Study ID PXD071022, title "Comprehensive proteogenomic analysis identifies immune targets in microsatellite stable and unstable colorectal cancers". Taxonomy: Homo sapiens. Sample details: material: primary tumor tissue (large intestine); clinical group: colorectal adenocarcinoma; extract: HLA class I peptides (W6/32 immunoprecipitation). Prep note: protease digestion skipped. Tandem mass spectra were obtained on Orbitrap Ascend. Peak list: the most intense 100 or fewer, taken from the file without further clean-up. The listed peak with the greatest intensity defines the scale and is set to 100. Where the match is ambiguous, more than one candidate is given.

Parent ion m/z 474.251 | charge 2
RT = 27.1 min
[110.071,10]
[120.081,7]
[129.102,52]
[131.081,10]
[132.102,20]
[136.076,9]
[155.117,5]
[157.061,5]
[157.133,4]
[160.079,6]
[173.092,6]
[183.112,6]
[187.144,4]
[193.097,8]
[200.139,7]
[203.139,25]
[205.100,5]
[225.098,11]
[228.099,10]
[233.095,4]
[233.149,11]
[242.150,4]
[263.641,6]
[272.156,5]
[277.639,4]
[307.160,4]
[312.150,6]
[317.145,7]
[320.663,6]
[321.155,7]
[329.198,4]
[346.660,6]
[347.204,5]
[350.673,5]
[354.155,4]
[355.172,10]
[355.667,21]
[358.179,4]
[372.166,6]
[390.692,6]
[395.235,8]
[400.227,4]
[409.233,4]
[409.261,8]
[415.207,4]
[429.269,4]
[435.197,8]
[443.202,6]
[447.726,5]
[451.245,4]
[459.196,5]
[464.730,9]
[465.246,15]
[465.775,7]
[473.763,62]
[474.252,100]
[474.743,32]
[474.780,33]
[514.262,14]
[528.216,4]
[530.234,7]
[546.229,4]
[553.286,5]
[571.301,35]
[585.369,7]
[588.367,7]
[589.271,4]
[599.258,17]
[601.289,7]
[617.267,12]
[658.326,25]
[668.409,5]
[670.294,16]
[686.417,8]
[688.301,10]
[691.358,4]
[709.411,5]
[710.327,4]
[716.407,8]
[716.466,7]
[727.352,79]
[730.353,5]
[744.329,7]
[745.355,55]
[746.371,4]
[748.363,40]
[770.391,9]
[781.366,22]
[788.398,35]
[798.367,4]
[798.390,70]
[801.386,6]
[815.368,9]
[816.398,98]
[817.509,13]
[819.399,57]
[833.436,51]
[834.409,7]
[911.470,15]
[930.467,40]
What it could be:
1) KAFSHSSAL [near certain]
Formula: C42H66N12O13
Monoisotopic mass: 946.4872 Da
Matched intensity: 50%
Precursor neutral mass: 946.487 Da
What each peak is: 110.071 -> imm. H; 120.081 -> imm. F; 132.102 -> y1; 183.112 -> b2-NH3; 200.139 -> b2; 203.139 -> y2; 225.098 -> int(SH); 272.156 -> y3-H2O; 277.639 -> b5-NH3^2; 320.663 -> b6-H2O^2; 321.155 -> b6-NH3^2; 329.198 -> b3-H2O; 347.204 -> b3; 354.155 -> int(FSH-H2O); 372.166 -> int(FSH); 443.202 -> int(AFSH); 459.196 -> int(FSHS); 465.246 -> prec-H2O^2; 474.252 -> prec^2; 514.262 -> y5; 553.286 -> b5-H2O; 571.301 -> b5; 601.289 -> y6; 658.326 -> b6; 727.352 -> b7-H2O; 730.353 -> y7-H2O; 745.355 -> b7; 748.363 -> y7; 798.390 -> b8-H2O; 801.386 -> y8-H2O; 816.398 -> b8; 819.399 -> y8